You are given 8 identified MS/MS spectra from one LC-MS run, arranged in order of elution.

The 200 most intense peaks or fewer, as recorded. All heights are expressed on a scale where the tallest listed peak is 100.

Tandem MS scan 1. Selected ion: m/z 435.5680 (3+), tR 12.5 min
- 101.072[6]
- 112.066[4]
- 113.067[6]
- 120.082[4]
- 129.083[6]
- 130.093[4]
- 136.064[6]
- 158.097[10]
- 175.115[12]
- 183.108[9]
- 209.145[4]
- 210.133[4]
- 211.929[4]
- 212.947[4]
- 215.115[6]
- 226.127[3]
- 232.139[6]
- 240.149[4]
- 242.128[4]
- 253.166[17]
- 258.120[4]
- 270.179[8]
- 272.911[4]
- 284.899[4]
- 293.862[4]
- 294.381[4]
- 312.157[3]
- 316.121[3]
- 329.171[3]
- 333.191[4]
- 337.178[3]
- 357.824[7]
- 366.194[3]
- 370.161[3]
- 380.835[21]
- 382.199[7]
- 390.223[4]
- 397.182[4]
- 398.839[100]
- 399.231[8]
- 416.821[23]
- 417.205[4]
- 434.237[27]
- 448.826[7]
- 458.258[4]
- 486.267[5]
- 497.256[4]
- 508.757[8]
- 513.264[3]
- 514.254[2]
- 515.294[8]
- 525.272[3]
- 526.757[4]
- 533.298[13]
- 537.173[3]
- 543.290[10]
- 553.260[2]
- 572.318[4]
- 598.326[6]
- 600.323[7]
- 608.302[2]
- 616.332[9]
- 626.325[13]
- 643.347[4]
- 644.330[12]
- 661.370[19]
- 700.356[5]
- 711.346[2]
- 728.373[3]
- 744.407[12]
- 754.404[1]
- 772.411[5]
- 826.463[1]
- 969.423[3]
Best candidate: LRESGTQVTTGR 0.99
Modifications: none
Calculated monoisotopic mass: 1303.6844 Da
Source protein: Uncharacterized BCR, stimulates glucose-6-P dehydrogenase activity (Cgl1577, Q8NQ62)
Protein positions: 20-31
Protein's organism: Corynebacterium glutamicum
Identified fragments: {"661.370": "y6", "253.166": "b2-NH3", "533.298": "y5", "626.325": "b6-H2O", "744.407": "y7-H2O", "644.330": "b6", "543.290": "b5", "399.231": "b3", "515.294": "y5-H2O", "215.115": "y2-NH3", "232.139": "y2", "101.072": "immonium Q", "486.267": "b4", "643.347": "y6-H2O", "417.205": "y4-NH3", "333.191": "y3", "525.272": "b5-H2O"}

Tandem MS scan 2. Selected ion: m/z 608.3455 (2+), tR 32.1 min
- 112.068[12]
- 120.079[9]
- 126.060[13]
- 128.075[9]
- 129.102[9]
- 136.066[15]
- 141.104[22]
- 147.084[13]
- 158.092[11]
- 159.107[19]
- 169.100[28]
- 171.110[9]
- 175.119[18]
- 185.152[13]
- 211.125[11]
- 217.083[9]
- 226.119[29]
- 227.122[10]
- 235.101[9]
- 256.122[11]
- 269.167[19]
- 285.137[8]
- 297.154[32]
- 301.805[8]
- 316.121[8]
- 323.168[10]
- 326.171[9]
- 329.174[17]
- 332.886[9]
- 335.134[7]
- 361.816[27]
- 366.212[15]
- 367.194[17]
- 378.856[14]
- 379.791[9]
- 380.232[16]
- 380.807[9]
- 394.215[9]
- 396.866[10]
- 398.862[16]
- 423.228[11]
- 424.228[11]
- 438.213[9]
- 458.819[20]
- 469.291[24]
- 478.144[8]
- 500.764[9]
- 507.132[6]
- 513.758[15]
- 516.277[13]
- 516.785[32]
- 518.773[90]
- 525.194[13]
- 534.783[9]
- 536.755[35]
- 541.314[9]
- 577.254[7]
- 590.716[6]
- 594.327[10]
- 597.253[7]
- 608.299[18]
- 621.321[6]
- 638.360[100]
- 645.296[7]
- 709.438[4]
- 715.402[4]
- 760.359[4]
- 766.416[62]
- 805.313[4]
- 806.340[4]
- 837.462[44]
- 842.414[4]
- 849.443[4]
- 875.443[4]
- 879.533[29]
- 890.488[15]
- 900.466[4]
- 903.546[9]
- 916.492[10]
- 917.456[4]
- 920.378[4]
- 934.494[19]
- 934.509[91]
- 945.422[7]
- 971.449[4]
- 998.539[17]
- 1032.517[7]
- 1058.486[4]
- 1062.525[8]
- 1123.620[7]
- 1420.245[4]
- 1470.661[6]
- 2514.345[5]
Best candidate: IAPPAGAPTPPAR 0.99
Modifications: none
Calculated monoisotopic mass: 1214.6772 Da
Source protein: Ascorbate-specific PTS system EIIC component (Cgl3036, Q8NLB2)
Protein positions: 500-512
Protein's organism: Corynebacterium glutamicum
Identified fragments: {"638.360": "y6", "934.509": "y10", "766.416": "y8", "837.462": "y9", "297.154": "int PAGA", "226.119": "int PAG", "175.119": "y1", "516.277": "y11^2", "423.228": "y4-NH3", "158.092": "y1-NH3", "227.122": "int PAG 13C", "916.492": "y10-H2O", "541.314": "y5"}

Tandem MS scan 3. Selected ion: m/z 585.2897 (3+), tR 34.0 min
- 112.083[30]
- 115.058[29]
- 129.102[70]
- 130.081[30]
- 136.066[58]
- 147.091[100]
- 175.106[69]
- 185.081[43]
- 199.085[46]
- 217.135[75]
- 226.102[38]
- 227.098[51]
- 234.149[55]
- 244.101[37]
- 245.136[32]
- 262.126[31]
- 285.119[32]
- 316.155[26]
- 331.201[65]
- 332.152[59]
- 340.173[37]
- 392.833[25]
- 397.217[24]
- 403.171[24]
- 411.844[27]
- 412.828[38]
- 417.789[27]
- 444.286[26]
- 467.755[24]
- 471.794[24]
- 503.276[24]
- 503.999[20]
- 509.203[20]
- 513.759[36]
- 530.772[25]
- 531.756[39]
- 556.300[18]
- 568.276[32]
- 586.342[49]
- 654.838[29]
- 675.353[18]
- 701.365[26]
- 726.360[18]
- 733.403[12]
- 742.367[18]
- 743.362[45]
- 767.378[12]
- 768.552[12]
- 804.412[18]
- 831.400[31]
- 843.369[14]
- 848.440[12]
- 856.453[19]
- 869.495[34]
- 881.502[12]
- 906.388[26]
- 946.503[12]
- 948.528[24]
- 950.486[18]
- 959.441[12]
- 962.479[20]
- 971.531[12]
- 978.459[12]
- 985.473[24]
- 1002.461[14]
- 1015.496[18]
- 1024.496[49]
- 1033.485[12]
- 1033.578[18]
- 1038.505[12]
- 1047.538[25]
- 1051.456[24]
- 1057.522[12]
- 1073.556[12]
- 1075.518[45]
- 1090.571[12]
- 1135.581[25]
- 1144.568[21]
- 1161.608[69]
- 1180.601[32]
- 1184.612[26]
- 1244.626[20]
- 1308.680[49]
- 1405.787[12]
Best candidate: SSSSPFAAYRGPSQPSK 0.90
Modifications: none
Calculated monoisotopic mass: 1752.8431 Da
Source protein: HIRAN domain-containing protein (Cgl1548, Q8NQ90)
Protein positions: 298-314
Protein's organism: Corynebacterium glutamicum
Identified fragments: {"129.102": "y1-H2O", "1161.608": "y11", "331.201": "y3", "234.149": "y2", "1308.680": "y12", "654.838": "y12^2", "1144.568": "y11-NH3", "1073.556": "y10-NH3", "1090.571": "y10"}

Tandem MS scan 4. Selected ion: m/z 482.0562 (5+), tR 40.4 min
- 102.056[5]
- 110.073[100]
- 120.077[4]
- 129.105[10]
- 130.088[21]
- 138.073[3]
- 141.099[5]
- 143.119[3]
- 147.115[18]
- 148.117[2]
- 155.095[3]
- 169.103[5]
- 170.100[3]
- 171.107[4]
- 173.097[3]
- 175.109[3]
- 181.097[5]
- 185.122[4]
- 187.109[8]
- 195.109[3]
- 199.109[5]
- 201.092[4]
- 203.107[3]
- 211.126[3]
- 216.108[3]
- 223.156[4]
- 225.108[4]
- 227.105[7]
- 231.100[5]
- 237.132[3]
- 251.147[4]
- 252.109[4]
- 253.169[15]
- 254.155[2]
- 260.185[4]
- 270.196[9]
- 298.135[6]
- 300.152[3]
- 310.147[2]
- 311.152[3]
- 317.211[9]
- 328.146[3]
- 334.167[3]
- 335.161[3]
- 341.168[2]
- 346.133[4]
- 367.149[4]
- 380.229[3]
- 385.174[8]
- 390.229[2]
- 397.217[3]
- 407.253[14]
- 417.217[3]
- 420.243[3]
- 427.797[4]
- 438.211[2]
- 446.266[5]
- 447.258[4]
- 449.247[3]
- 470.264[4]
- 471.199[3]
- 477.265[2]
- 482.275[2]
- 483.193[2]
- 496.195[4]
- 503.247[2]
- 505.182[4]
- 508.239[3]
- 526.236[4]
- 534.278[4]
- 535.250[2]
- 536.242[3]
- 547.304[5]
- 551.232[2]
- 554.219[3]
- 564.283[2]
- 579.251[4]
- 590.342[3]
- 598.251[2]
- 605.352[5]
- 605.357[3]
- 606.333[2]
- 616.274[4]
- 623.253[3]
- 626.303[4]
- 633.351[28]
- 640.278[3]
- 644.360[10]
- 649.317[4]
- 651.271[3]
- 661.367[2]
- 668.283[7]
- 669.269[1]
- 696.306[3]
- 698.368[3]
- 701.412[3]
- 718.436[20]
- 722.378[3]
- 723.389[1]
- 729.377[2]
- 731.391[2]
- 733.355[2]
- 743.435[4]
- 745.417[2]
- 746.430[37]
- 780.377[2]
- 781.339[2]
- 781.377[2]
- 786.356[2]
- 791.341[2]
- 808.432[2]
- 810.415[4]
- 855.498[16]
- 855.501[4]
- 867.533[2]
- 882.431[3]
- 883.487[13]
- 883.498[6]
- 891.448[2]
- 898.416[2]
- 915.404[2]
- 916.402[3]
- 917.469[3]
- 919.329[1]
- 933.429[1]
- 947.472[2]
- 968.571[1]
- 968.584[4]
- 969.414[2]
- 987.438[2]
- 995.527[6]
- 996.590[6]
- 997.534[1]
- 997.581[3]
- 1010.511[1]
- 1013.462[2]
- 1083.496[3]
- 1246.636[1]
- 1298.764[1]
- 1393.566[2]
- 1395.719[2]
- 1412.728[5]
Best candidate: LRHPELHLATEDHNVPTEGIK 0.99
Modifications: none
Calculated monoisotopic mass: 2405.2452 Da
Source protein: 3-isopropylmalate dehydratase large subunit (leuC, P58946)
Protein positions: 63-83
Protein's organism: Corynebacterium glutamicum
Identified fragments: {"110.073": "immonium H", "746.430": "b6", "633.351": "b5", "130.088": "y1-NH3", "718.436": "a6", "147.115": "y1", "855.498": "a7", "253.169": "b2-NH3", "407.253": "b3", "883.487": "b7", "129.105": "y1-H2O", "644.360": "y6", "270.196": "b2", "385.174": "int PTEG", "227.105": "int PE", "996.590": "b8", "181.097": "int PT-H2O", "547.304": "y5", "199.109": "int PT", "231.100": "int TE", "446.266": "y4", "1412.728": "b12", "102.056": "immonium E", "968.584": "a8", "252.109": "int HN", "743.435": "y7", "605.357": "a5", "698.368": "b12-NH3^2", "420.243": "y8-H2O^2", "390.229": "b10^3", "661.367": "int PELHLA", "148.117": "y1 13C", "1395.719": "b12-NH3"}

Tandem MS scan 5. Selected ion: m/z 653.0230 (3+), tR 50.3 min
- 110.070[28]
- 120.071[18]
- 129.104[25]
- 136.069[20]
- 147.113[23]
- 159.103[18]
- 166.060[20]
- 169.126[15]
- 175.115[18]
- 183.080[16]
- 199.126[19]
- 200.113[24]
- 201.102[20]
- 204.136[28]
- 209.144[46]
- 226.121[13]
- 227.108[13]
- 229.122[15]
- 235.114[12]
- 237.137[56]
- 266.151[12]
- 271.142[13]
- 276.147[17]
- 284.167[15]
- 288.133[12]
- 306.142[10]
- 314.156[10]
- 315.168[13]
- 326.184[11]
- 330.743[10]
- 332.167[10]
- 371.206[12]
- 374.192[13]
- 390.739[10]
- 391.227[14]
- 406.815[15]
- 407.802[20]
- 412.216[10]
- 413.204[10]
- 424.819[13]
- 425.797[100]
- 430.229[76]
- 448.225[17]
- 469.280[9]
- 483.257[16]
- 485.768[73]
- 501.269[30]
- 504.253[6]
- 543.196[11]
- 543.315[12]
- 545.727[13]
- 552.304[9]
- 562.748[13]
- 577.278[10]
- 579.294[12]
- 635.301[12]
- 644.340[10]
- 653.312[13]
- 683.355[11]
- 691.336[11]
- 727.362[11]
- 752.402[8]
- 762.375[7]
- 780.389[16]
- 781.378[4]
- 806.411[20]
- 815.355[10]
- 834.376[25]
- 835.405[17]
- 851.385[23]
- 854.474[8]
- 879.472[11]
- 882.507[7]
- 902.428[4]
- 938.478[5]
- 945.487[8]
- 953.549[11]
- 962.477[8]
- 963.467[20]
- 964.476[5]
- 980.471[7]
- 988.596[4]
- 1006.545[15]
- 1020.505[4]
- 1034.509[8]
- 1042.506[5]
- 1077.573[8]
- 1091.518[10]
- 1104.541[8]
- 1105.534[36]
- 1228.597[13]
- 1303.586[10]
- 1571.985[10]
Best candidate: HVTKPVVGYVAGFTAPEGK 0.90
Modifications: none
Calculated monoisotopic mass: 1956.0469 Da
Source protein: Succinate--CoA ligase [ADP-forming] subunit alpha (sucD, Q8NMK8)
Protein positions: 228-246
Protein's organism: Corynebacterium glutamicum
Identified fragments: {"430.229": "y4", "237.137": "b2", "209.144": "a2", "501.269": "y5", "110.070": "immonium H", "204.136": "y2", "129.104": "y1-H2O", "147.113": "y1", "806.411": "y8", "483.257": "y5-H2O", "315.168": "y3-H2O", "412.216": "y4-H2O", "413.204": "y4-NH3"}

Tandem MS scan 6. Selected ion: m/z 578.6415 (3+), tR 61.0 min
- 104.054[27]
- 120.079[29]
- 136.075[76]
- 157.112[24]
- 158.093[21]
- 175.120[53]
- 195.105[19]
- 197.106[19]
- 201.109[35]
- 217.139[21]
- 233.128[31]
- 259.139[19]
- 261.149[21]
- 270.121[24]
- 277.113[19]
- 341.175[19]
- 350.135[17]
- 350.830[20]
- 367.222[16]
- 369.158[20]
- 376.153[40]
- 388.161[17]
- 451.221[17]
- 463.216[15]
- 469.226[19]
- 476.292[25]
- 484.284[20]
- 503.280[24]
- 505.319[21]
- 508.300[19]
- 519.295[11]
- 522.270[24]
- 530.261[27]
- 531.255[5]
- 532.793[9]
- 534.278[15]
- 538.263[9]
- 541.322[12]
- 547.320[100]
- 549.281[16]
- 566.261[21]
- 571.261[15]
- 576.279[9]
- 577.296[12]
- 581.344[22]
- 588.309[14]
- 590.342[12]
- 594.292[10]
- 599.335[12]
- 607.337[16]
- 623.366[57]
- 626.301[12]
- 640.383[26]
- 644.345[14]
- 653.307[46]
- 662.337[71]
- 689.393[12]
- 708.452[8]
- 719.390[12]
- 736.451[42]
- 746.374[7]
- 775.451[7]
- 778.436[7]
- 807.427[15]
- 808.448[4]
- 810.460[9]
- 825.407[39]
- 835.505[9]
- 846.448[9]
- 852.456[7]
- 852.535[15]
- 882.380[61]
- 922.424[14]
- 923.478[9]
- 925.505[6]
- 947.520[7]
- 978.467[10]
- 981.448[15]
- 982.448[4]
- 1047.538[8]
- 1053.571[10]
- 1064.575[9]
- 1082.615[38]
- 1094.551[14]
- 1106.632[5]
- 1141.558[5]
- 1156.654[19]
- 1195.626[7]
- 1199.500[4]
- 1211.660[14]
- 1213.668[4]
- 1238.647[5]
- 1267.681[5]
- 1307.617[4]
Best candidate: RLRVDLVGGDMAFER 0.99
Modifications: none
Calculated monoisotopic mass: 1732.9043 Da
Source protein: Small ribosomal subunit protein uS4 (rpsD, Q8NSV4)
Protein positions: 14-28
Protein's organism: Corynebacterium glutamicum
Identified fragments: {"882.380": "y8", "623.366": "b5-NH3", "175.120": "y1", "653.307": "y5", "736.451": "b6-NH3", "376.153": "y6-NH3^2", "120.079": "immonium F", "104.054": "immonium M", "640.383": "b5", "522.270": "y4", "158.093": "y1-NH3", "451.221": "y3", "852.535": "b7", "981.448": "y9", "1094.551": "y10", "532.793": "b10-NH3^2", "835.505": "b7-NH3", "1064.575": "b10-NH3", "1195.626": "b11-NH3", "982.448": "y9 13C"}

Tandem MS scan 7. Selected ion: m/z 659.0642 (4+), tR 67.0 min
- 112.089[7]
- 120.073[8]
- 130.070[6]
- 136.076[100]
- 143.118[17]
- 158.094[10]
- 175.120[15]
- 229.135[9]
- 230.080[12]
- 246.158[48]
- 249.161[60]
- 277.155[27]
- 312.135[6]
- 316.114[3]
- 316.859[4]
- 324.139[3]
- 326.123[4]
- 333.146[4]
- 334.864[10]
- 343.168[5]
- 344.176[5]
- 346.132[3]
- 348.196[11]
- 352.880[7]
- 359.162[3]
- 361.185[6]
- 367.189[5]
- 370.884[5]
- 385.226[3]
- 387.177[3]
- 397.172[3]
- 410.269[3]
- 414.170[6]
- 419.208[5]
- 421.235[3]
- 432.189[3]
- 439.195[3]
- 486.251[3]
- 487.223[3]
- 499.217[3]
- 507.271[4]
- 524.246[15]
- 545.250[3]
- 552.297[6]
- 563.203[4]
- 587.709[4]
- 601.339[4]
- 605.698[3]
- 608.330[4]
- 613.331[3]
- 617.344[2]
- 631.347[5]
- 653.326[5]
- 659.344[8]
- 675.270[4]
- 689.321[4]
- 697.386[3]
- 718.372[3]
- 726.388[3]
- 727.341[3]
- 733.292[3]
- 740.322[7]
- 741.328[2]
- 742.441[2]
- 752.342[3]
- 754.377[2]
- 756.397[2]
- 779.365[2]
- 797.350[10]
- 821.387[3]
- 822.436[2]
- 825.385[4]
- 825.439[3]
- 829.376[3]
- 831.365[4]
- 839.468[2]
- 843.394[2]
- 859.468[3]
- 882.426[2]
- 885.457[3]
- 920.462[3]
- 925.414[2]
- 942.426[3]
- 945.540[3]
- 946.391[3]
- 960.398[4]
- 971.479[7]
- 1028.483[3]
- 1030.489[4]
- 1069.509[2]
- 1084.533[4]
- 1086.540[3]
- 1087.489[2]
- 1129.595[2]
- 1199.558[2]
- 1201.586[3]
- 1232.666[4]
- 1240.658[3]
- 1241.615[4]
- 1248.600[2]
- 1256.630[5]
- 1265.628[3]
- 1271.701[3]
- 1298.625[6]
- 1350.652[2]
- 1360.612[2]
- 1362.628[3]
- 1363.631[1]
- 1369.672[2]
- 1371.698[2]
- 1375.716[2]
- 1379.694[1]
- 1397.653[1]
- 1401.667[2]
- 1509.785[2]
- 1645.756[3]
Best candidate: YIAVDGGMSDNIRPALYGSEYDAR 0.90
Modifications: none
Calculated monoisotopic mass: 2632.2228 Da
Source protein: Diaminopimelate decarboxylase (lysA, P09890)
Protein positions: 331-354
Protein's organism: Corynebacterium glutamicum
Identified fragments: {"136.076": "immonium Y", "249.161": "a2", "246.158": "y2", "277.155": "b2", "175.120": "y1", "524.246": "y4", "230.080": "int DN", "348.196": "b3", "158.094": "y1-NH3", "797.350": "y7", "229.135": "y2-NH3", "112.089": "immonium R-NH3", "740.322": "y6", "361.185": "y3", "343.168": "y3-H2O", "960.398": "y8", "741.328": "y6 13C", "1379.694": "y12-H2O"}

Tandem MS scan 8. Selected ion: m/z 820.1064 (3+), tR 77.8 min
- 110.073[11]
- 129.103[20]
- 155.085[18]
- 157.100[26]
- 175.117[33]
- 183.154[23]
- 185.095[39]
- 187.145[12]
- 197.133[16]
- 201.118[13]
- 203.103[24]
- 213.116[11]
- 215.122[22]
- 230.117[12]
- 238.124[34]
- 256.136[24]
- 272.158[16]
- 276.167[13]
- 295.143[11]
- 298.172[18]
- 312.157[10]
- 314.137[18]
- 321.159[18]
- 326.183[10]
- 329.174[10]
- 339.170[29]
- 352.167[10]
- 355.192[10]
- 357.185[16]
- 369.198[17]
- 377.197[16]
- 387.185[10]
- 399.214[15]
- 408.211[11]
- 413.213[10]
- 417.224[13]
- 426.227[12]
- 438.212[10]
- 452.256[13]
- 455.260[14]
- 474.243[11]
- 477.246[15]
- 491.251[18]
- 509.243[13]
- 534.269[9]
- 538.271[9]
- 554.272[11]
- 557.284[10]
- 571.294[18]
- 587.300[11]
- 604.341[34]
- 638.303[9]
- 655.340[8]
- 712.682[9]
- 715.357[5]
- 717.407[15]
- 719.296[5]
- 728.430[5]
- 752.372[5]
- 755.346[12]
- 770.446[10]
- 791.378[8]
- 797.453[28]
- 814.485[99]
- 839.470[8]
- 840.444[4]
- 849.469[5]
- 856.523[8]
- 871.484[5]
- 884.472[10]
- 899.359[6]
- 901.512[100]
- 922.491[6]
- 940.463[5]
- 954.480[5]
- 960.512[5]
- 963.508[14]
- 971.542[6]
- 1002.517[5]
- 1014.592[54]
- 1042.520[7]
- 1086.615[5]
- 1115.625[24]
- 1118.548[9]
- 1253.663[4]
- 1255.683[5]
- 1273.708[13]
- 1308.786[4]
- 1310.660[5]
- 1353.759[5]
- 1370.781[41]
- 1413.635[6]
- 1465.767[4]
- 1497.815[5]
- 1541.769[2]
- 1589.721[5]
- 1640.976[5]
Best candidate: TTITTAGVDDLPGTTLSPILNTTR 0.90
Modifications: none
Calculated monoisotopic mass: 2457.2962 Da
Source protein: Hypothetical membrane protein (Cgl2724, Q8NM56)
Protein positions: 532-555
Protein's organism: Corynebacterium glutamicum
Identified fragments: {"901.512": "y8", "814.485": "y7", "1014.592": "y9", "1370.781": "y13", "185.095": "b2-H2O", "604.341": "y5", "175.117": "y1", "797.453": "y7-NH3", "1115.625": "y10", "203.103": "b2", "491.251": "y4", "298.172": "b3-H2O", "276.167": "y2", "1273.708": "y12", "884.472": "y8-NH3", "1255.683": "y12-H2O"}

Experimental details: Species: Corynebacterium glutamicum ATCC 13032. Cells disrupted by bead beating; soluble proteins digested in solution with trypsin; ultrafiltered through a 10 kDa filter; nanoLC-MS/MS shotgun (DDA) and SWATH-MS on a TripleTOF 6600. Recorded for this sample: strain: ATCC 13032; genotype: wild type; material: cells; medium: glucose minimal medium; time: late exponential phase; treatment: regular iron; dose: 36 µM iron. Peptides were produced with trypsin as the protease. The spectra were recorded on TripleTOF 6600.